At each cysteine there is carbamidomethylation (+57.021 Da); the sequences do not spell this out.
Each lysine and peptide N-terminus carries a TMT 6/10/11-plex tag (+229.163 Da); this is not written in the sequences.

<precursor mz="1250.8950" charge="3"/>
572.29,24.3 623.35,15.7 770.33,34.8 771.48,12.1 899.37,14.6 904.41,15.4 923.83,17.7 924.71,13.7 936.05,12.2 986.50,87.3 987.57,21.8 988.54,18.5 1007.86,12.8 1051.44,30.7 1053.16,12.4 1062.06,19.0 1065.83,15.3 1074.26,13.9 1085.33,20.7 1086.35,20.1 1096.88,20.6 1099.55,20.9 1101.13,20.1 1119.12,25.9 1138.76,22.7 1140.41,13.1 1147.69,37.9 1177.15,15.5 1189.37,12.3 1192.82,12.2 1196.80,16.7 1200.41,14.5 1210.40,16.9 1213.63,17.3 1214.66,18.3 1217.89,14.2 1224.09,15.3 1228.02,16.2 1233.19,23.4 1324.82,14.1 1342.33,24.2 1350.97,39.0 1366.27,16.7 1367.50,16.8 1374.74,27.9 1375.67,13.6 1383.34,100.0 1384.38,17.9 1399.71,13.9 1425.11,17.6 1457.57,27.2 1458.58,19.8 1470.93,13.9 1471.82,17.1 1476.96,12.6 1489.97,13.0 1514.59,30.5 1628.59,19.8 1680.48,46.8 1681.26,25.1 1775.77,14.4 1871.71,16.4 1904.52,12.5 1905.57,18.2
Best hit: NLDSNMFSNDFNFENQFDEQVSEFCSK, near certain
Modified residues: only the fixed ones; Calculated mass: 3749.6656 Da; Precursor mass error: -0.6 ppm; Matched intensity: 53%; Source protein: AP-1-like transcription factor YAP1 (YAP1, P19880); Organism: Saccharomyces cerevisiae; Neutral mass: 3749.663 Da; Order not fixed by the main ion series: N1-D3, S4-N5, S8-D10, N15-Q16, D18-E19, C25-K27
Peaks accounted for:
y3 +CSK	623.35
y4 +F	770.33
y5 +E	899.37
y6 +S	986.50
y7 +V	1085.33
y8 +Q	1213.63
y10 +DE	1457.57
y13^2 +NQF	923.83
y15^2 +FE	1062.06
y16^2 +N	1119.12
y17^2 +F	1192.82
y20^2 +SND	1350.97
y22^2 +MF	1489.97
b3 +NLD	572.29
b6 +SNM	904.41
b7 +F	1051.44
b10 +SND	1367.50
b11 +F	1514.59
b12 +N	1628.59
b13 +F	1775.77
b16^2 +ENQ	1074.26
b17^2 +F	1147.69
b21^2	1383.34
y9 or y20-NH3^2	1342.33
y4 13C	771.48
y6 13C	987.57
y10 13C	1458.58

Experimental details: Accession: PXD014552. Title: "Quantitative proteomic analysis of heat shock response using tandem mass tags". Sample origin: Saccharomyces cerevisiae. Sample details: run type: fraction series; method: TMT 2-plex, multinotch SPS-MS3, Orbitrap Fusion; fraction: super-fraction 1. Fragment masses are of low resolution, good to about 0.5 m/z.